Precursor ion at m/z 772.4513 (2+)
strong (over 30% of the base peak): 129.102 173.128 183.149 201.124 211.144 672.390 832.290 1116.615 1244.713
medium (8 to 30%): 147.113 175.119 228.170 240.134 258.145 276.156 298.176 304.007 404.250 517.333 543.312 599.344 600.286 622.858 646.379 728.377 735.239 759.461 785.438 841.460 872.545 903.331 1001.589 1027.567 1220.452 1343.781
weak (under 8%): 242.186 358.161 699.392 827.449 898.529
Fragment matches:
y1-H2O 129.102
a2 173.128
b2 201.124
y9 1116.615
y10 1244.713
y11 2+ 672.390
y3 404.250
y10 2+ 622.858
y2-H2O 258.145
int VK 228.170
y2 276.156
y4 517.333
y8 1001.589
y11 1343.781
y6 759.461
b9 1027.567
y7 872.545
y1 147.113
y5 646.379
b7 785.438
b5 543.312
b12 2+ 699.392
int DEL 358.161
int IK 242.186
b8 898.529
Best candidate: SIVKDELLEIKEK (0.99)
Molecular formula: C69H122N16O23 | Bond coverage: 11 of 12 | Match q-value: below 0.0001 | Protein: DNA gyrase subunit A (gyrA, A0ABN0BA72) | Protein's organism: Helicobacter cinaedi | Measured neutral mass: 1542.888 Da | Residues the ladder does not order: S1-I2
Further peaks fit a co-eluting peptide: LPISTEAPHC(cam)C(cam)QM, 2+, precursor 772.34. Ions: b2 211.144, y5 735.239, y6 832.290, y7 903.331, y10 1220.452

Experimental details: Origin (species): Helicobacter cinaedi CCUG 18818 = ATCC BAA-847. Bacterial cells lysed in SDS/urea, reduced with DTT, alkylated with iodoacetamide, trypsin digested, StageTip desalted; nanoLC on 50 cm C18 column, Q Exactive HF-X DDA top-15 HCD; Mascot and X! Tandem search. Sample details: strain: ATCC BAA-847. The protein sample was treated with trypsin for digestion.